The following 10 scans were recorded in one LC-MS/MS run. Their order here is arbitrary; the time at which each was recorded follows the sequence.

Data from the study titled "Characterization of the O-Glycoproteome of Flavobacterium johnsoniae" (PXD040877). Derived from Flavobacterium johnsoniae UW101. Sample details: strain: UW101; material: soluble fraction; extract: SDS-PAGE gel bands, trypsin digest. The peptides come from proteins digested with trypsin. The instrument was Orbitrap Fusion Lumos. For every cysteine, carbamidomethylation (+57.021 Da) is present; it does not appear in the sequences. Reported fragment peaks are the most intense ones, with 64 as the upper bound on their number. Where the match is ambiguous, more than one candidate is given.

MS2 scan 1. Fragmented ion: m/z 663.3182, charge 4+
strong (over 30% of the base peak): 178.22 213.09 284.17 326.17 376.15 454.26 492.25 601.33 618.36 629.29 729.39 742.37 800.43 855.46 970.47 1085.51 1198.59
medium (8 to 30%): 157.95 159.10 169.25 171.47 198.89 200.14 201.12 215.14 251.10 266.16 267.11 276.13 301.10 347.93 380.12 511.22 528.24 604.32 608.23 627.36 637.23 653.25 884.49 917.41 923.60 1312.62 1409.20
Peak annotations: y2 +HK at 284.17 | y4 +DE at 528.24 | y5 +T at 629.29 | y6 +L at 742.37 | y7 +L at 855.46 | y8 +D at 970.47 | y9 +D at 1085.51 | y10 +L at 1198.59 | y11 +N at 1312.62 | b4 at 454.26 | b5 +F at 601.33 | b6 +Q at 729.39 | b7 +A at 800.43 | y2-H2O at 266.16 | y4-NH3 at 511.22 | y15-NH3^2+ at 917.41 | PD internal at 213.09 | LT internal at 215.14 | EH internal at 267.11 | FQ internal at 276.13 | PDL internal at 326.17 | PDY internal at 376.15 | PDYYN internal at 653.25
Interpretation: KPDLFQAPDYYNLDDLLTDEHK
Est. probability: 99%
RT (min): 39.9

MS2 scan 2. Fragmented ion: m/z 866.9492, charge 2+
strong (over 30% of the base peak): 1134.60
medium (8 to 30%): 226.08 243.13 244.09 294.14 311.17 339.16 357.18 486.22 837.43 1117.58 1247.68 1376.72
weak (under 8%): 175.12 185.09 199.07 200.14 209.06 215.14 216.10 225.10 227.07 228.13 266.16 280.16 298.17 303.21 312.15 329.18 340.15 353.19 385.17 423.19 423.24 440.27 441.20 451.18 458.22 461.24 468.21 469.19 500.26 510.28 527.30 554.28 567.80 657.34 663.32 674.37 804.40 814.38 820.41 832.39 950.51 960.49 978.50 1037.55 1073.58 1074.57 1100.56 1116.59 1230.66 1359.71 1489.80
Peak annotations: y1 +R at 175.12 | y2 +K at 303.21 | y3 +H at 440.27 | y4 +S at 527.30 | y5 +F at 674.37 | y6 +Y at 837.43 | y7 +I at 950.51 | y8 +S at 1037.55 | y9 +P at 1134.60 | y9^2+ at 567.80 | y10 +I at 1247.68 | y11 +E at 1376.72 | y12 +I at 1489.80 | b2 +EN at 244.09 | b3 +I at 357.18 | b4 +E at 486.22 | y3-NH3 at 423.24 | y4-NH3 at 510.28 | y5-NH3 at 657.34 | y6-NH3 at 820.41 | y9-H2O at 1116.59 | y9-NH3 at 1117.58 | y10-NH3 at 1230.66 | b2-H2O at 226.08 | b2-NH3 at 227.07 | b3-H2O at 339.16 | b3-NH3 at 340.15 | b4-H2O at 468.21 | b4-NH3 at 469.19 | a2 at 216.10 | a3 at 329.18 | a4 at 458.22 | PS internal at 185.09 | NI-CO internal at 200.14 | IE-CO internal at 215.14 | SH internal at 225.10 | NI internal at 228.13 | IE internal at 243.13 | HK internal at 266.16 | IPS-H2O internal at 280.16 | IPS internal at 298.17 | SHK internal at 353.19 | PSIY internal at 461.24 | FSHK internal at 500.26
Interpretation: ENIEIPSIYFSHKR
Est. probability: 99%
RT (min): 30.9

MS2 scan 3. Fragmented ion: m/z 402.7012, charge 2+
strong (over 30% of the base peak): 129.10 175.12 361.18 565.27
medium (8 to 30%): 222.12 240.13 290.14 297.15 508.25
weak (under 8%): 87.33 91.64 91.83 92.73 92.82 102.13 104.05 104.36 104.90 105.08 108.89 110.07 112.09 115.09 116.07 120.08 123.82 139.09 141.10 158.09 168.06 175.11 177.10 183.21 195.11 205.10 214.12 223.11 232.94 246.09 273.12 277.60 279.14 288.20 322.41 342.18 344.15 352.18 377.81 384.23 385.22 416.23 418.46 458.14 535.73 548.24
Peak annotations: y1 +R at 175.12 | y2 +D at 290.14 | y3 +A at 361.18 | y4 +F at 508.25 | y5 +G at 565.27 | b2 +[-17.0265]-QK at 240.13 | b3 +G at 297.15 | y1-NH3 at 158.09 | y2-NH3 at 273.12 | y3-NH3 at 344.15 | y5-NH3 at 548.24 | b2-H2O at 222.12 | b2-NH3 at 223.11 | b3-H2O at 279.14 | GF-CO internal at 177.10 | GF internal at 205.10 | immonium R-NH3 at 112.09 | immonium F at 120.08
Interpretation: [-17.0265]-QKGFADR
Est. probability: 99%
RT (min): 20.8

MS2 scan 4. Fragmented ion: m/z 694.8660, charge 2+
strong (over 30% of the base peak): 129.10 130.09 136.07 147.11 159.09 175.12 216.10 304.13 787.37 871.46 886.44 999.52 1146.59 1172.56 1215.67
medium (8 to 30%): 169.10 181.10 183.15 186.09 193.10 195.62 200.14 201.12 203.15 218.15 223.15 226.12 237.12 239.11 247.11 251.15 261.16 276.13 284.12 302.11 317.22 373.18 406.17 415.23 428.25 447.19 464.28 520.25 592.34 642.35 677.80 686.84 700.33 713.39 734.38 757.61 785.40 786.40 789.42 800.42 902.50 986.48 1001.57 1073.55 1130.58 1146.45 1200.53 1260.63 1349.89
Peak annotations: y1 +R at 175.12 | y6 at 700.33 | y7 +S at 787.37 | y8 +V at 886.44 | y9 +L at 999.52 | y10 +F at 1146.59 | y11 +N at 1260.63 | b2-NH3 at 226.12 | b3-NH3 at 373.18 | b8-NH3 at 800.42 | SAG internal at 216.10 | AGF internal at 276.13 | immonium Y at 136.07
Interpretation: KNFLVSAGFSYR
Est. probability: 99%
Further peaks fit a co-eluting peptide: ARYEITPLEGLK, charge 2, m/z 695.39; its peaks: y1 at 147.11 | y3 at 317.22 | b6 at 734.38 | b9 at 1073.55 | b10 at 1130.58
RT (min): 30.9

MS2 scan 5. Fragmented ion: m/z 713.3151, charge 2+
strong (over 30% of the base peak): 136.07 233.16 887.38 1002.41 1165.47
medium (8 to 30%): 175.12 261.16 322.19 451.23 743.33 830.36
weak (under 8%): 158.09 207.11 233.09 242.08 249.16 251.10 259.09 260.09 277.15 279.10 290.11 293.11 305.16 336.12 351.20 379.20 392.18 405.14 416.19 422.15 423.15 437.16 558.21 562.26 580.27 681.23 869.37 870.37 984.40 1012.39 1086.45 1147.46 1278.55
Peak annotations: y1 +R at 175.12 | y2 +F at 322.19 | y3 +E at 451.23 | y4 +E at 580.27 | y5 +Y at 743.33 | y6 +S at 830.36 | y7 +G at 887.38 | y8 +D at 1002.41 | y9 +Y at 1165.47 | y10 +L at 1278.55 | b2 +FL at 261.16 | y1-NH3 at 158.09 | y2-NH3 at 305.16 | y4-H2O at 562.26 | y7-H2O at 869.37 | y7-NH3 at 870.37 | y8-H2O at 984.40 | y9-H2O at 1147.46 | a2 at 233.16 | SY-H2O internal at 233.09 | DGS-H2O internal at 242.08 | LY-CO internal at 249.16 | SY internal at 251.10 | EE internal at 259.09 | DGS internal at 260.09 | LY internal at 277.15 | YD internal at 279.10 | YE internal at 293.11 | YDG internal at 336.12 | LYD internal at 392.18 | YEE internal at 422.15 | YDGS internal at 423.15 | GSYE internal at 437.16 | immonium Y at 136.07
Interpretation: FLYDGSYEEFR
Est. probability: 99%
RT (min): 36.0

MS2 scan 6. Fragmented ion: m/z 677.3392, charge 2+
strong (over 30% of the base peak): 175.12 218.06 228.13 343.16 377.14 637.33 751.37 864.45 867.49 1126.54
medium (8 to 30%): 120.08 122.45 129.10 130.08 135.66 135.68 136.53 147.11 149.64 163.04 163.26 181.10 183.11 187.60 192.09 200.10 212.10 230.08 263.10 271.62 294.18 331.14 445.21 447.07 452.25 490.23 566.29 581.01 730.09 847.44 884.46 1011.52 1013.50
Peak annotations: y1 +K at 147.11 | y2 +F at 294.18 | y4 +SA at 452.25 | y5 +N at 566.29 | y6 +A at 637.33 | y7 +N at 751.37 | y8 +I at 864.45 | y9 +F at 1011.52 | y10 +D at 1126.54 | b2 +IN at 228.13 | b3 +D at 343.16 | b4 +F at 490.23 | y1-H2O at 129.10 | y1-NH3 at 130.08 | ND internal at 230.08 | DF internal at 263.10 | NDF internal at 377.14 | immonium F at 120.08
Interpretation: INDFINANSAFK
Est. probability: 99%
RT (min): 33.6

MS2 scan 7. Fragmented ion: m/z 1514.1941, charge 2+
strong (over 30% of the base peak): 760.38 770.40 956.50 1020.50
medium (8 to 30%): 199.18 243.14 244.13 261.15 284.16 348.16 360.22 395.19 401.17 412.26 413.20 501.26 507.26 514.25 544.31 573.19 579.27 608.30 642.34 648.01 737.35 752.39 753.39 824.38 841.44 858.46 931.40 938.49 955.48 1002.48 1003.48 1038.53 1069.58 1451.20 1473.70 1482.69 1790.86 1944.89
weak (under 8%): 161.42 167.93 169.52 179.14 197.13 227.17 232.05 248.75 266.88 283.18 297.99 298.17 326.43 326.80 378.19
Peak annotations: y2 +NK at 261.15 | y3 +V at 360.22 | y4 +M[+15.9949] at 507.26 | y5 +T at 608.30 | y6 +E at 737.35 | y7 +S at 824.38 | y9 +PV at 1020.50 | b2 +II at 227.17 | b5 +DGD at 514.25 | b6 +K at 642.34 | b7 +Q at 770.40 | b8 +A at 841.44 | b9 +N at 955.48 | y2-H2O at 243.14 | y2-NH3 at 244.13 | y5-CH4SO at 544.31 | y7-CH4SO at 760.38 | y9-CH4SO at 956.50 | y9-H2O at 1002.48 | y9-NH3 at 1003.48 | y10-CH4SO at 1069.58 | b7-H2O at 752.39 | b14-CH4SO at 1473.70 | a2 at 199.18 | PV internal at 197.13 | PVS internal at 284.16 | TM[+15.9949]V internal at 348.16 | IDGD internal at 401.17 | PVSE internal at 413.20
Interpretation: IIDGDKQANM[+15.9949]ASYNNENLPVSETM[+15.9949]VNK
Est. probability: 99%
RT (min): 28.2

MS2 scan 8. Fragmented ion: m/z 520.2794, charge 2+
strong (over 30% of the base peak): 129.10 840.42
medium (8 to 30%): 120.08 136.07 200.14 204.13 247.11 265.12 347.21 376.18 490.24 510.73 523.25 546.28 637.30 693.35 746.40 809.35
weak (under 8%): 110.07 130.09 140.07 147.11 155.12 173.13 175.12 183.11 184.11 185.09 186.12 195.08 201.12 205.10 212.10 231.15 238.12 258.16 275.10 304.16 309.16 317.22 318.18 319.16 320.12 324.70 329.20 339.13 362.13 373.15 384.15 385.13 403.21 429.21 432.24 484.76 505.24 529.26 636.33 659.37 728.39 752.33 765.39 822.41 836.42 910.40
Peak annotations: y1 +K at 147.11 | y2 +G at 204.13 | y3 +D at 319.16 | y4 +G at 376.18 | y5 +F at 523.25 | y6 +I at 636.33 | y7 +G at 693.35 | y8 +F at 840.42 | y9^2+ +K at 484.76 | b2 +AK at 200.14 | b3 +F at 347.21 | b8 at 836.42 | y1-H2O at 129.10 | y1-NH3 at 130.09 | y2-H2O at 186.12 | y5-H2O at 505.24 | y8-H2O at 822.41 | b2-NH3 at 183.11 | b3-H2O at 329.20 | FG internal at 205.10 | FGI internal at 318.18 | FGD internal at 320.12 | immonium F at 120.08
Interpretation: AKFGIFGDGK
Est. probability: 99%
RT (min): 28.2

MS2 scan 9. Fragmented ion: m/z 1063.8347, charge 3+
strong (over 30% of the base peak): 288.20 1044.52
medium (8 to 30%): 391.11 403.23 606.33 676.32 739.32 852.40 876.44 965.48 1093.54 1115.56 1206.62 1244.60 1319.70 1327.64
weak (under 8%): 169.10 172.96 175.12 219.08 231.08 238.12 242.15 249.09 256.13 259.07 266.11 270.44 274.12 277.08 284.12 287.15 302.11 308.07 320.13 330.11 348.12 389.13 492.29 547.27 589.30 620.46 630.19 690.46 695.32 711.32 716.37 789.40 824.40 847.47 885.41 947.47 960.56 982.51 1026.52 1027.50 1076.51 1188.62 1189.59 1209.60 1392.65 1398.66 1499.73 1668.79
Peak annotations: y1 +R at 175.12 | y2 +I at 288.20 | y3 +D at 403.23 | y5 +AD at 589.30 | y6 +S at 676.32 | y7 +L at 789.40 | y8 +S at 876.44 | y9 +A at 947.47 | y10 +P at 1044.52 | y11 +A at 1115.56 | y12 +E at 1244.60 | b6 at 739.32 | b7 +L at 852.40 | b8 +L at 965.48 | b9 +Q at 1093.54 | b9^2+ at 547.27 | b10 +I at 1206.62 | b11 +L at 1319.70 | y10-H2O at 1026.52 | y10-NH3 at 1027.50 | y13-CH4SO at 1327.64 | b9-NH3 at 1076.51 | b10-H2O at 1188.62 | b10-NH3 at 1189.59 | a2 at 219.08 | a6 at 711.32 | a7 at 824.40 | AP internal at 169.10 | M[+15.9949]T-H2O internal at 231.08 | PAS-H2O internal at 238.12 | IQ internal at 242.15 | M[+15.9949]T internal at 249.09 | PAS internal at 256.13 | M[+15.9949]E-H2O internal at 259.07 | LC internal at 274.12 | M[+15.9949]E internal at 277.08 | M[+15.9949]TA-H2O internal at 302.11 | CM[+15.9949] internal at 308.07 | M[+15.9949]TA internal at 320.13 | AM[+15.9949]E-H2O internal at 330.11 | AM[+15.9949]E internal at 348.12 | SADD internal at 389.13 | HLLQ internal at 492.29
Interpretation: DMIQNHLLQILCM[+15.9949]TAM[+15.9949]EAPASLSADDIR
Est. probability: 99%
RT (min): 48.8

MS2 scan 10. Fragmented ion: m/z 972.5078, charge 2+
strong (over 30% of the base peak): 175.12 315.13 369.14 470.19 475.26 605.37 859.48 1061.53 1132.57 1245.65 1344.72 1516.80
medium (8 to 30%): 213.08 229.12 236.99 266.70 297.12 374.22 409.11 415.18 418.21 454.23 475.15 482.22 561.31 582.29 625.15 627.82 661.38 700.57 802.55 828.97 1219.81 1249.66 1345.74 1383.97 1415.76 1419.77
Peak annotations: y1 +R at 175.12 | y5 at 561.31 | y8 +QAV at 859.48 | y10 +SD at 1061.53 | y11 +A at 1132.57 | y12 +I at 1245.65 | y13 +V at 1344.72 | y14 +A at 1415.76 | y15 +T at 1516.80 | b3 +EAN at 315.13 | b3-H2O at 297.12 | b6-H2O at 582.29
Interpretation: EANITAVIASDQAVIAMAR
Est. probability: 99%
RT (min): 42.3